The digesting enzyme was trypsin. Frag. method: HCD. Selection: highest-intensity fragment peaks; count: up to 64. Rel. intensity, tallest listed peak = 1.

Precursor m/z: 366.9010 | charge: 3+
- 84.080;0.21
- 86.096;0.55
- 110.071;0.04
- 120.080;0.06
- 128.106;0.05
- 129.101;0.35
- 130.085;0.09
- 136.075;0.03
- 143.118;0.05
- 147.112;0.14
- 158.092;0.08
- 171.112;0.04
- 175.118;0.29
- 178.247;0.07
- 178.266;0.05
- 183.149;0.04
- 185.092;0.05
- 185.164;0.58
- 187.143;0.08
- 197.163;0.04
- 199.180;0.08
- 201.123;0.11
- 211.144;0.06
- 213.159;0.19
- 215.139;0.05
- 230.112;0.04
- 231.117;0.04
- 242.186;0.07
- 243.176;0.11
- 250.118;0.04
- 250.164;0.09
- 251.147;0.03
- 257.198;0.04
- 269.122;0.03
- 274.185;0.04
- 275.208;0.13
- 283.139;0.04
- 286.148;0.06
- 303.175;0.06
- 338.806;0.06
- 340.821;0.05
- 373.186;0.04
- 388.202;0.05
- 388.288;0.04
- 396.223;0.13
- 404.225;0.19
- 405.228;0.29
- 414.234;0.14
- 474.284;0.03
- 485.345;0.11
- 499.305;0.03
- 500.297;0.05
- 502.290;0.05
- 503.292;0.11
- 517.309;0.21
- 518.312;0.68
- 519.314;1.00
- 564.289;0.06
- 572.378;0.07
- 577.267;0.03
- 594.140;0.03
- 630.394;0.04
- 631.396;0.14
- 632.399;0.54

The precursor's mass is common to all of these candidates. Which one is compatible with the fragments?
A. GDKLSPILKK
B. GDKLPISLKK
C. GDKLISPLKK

Pick C, GDKLISPLKK.

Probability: 99%
Assignments: [(84.080, "K-NH3 immonium"), (86.096, "L/I immonium"), (129.101, "y1-H2O"), (130.085, "y1-NH3"), (147.112, "y1"), (243.176, "y4 2+"), (257.198, "y2-H2O"), (275.208, "y2"), (283.139, "b3-H2O"), (388.288, "y3"), (396.223, "b4-H2O"), (414.234, "b4"), (485.345, "y4"), (572.378, "y5")]